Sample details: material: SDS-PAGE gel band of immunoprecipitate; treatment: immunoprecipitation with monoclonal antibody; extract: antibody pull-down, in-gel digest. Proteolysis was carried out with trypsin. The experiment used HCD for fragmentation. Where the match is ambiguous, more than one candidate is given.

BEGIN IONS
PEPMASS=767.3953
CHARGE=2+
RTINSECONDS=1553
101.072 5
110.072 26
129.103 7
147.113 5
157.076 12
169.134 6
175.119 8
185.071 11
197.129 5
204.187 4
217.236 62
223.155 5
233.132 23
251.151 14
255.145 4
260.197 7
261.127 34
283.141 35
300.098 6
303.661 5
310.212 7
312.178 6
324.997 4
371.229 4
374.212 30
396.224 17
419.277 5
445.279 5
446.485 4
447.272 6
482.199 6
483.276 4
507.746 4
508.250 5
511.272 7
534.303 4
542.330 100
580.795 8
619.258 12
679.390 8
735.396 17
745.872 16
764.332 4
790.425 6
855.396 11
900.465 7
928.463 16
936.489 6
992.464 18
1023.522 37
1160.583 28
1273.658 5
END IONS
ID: M(ox)LLHSEQHPGQLK, 99%
Molecular formula: C66H108N20O20S | Calculated mass: 1532.7769 Da | Mass error: -0.6 ppm | Share of listed intensity explained: 73% | Cleavages seen: 9 of 12 | Neutral mass: 1532.776 Da | Residues whose order the peaks leave open: M1-L2, E6-Q7, G10-Q11
Ions assigned: y(1) at 147.113, y(2) at 260.197, y(4) at 445.279, y(5) at 542.330, y(6) at 679.390, y(8) at 936.489, y(9) at 1023.522, y(10) at 1160.583, y(10)++ at 580.795, y(11) at 1273.658, b(2) at 261.127, b(3) at 374.212, b(4) at 511.272, b(7) at 855.396, b(8) at 992.464, y(1)-H2O at 129.103, y(3)-NH3 at 371.229, y(7)-NH3 at 790.425, b(2)-CH4SO at 197.129, b(3)-CH4SO at 310.212, b(4)-CH4SO at 447.272, b(5)-CH4SO at 534.303, b(8)-CH4SO at 928.463, a(2) at 233.132, a(4) at 483.276, precursor-CH4SO++ at 735.396, internal-LH-CO at 223.155, internal-LH at 251.151, internal-PGQ at 283.141, internal-PGQL at 396.224, internal-HSEQ at 482.199, Imm-Q at 101.072, Imm-H at 110.072